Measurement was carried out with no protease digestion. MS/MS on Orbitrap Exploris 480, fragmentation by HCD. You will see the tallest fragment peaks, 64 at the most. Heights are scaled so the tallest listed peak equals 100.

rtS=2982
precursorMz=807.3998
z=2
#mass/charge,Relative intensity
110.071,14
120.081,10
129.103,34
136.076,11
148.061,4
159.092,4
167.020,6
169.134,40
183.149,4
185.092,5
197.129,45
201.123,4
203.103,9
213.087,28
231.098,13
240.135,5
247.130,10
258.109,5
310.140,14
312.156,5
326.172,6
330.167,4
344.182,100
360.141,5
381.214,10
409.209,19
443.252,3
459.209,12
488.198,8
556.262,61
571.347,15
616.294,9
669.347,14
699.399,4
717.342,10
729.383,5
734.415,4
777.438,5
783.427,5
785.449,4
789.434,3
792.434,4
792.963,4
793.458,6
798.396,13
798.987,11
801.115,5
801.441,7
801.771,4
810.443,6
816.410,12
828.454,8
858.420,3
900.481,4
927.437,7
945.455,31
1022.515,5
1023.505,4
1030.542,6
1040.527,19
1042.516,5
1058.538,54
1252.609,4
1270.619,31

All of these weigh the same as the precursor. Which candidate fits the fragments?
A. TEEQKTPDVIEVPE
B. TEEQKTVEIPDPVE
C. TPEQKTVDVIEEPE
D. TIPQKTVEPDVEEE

Option B: TEEQKTVEIPDPVE.

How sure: 99%
Annotated peaks:
y1 148.061
int PV-CO 169.134
int PV 197.129
int TV 201.123
a2 203.103
b2-H2O 213.087
b2 231.098
y2 247.130
int EQ 258.109
int PDP 310.140
int DPV 312.156
y3-H2O 326.172
int TVE 330.167
y3 344.182
b3 360.141
int PDPV 409.209
int TVEI 443.252
y4 459.209
b4 488.198
y5 556.262
b5 616.294
y6 669.347
b6 717.342
y7 798.396
b7 816.410
b8-H2O 927.437
b8 945.455
a9 1030.542
b9-H2O 1040.527
b9 1058.538
b11-H2O 1252.609
b11 1270.619